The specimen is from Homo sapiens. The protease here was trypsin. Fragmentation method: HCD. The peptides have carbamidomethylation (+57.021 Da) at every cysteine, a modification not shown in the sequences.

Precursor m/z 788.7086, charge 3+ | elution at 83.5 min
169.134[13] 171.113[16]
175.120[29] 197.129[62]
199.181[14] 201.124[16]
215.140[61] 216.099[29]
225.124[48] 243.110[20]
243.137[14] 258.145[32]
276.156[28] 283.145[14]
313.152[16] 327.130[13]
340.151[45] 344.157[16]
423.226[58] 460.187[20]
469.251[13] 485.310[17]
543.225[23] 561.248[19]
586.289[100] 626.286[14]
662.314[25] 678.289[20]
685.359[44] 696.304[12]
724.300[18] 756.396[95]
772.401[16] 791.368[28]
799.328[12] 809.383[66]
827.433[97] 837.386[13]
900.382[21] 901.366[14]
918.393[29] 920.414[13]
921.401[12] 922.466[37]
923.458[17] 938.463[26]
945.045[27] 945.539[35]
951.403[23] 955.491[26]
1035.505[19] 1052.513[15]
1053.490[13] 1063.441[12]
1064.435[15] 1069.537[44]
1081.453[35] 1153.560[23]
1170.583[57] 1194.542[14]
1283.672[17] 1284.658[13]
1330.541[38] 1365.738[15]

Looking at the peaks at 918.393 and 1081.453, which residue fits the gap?
Measured gap 163.060 versus residue mass 163.063: a match to tyrosine (Y).

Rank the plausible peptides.
ELDPTNM(+15.99)TYITNQAAVYFEK [almost certain, 99%]

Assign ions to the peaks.
171.113 int(AV), 215.140 a2, 216.099 int(TN), 225.124 b2-H2O, 243.110 int(NQ), 243.137 b2, 258.145 y2-H2O, 276.156 y2, 313.152 int(PTN), 340.151 b3-H2O, 344.157 int(TNQ), 423.226 y3, 460.187 int(PTNM(+15.99)), 586.289 y4, 685.359 y5, 724.300 int(PTNM(+15.99)TY), 756.396 y6, 799.328 b7-H2O, 827.433 y7, 900.382 b8-H2O, 901.366 b8-NH3, 918.393 b8, 938.463 y8-NH3, 955.491 y8, 1052.513 y9-NH3, 1063.441 b9-H2O, 1064.435 b9-NH3, 1069.537 y9, 1081.453 b9, 1153.560 y10-NH3, 1170.583 y10, 1194.542 b10, 1283.672 y11

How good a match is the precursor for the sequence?
m/z calculated: 788.7070. Resulting error: +2.0 ppm.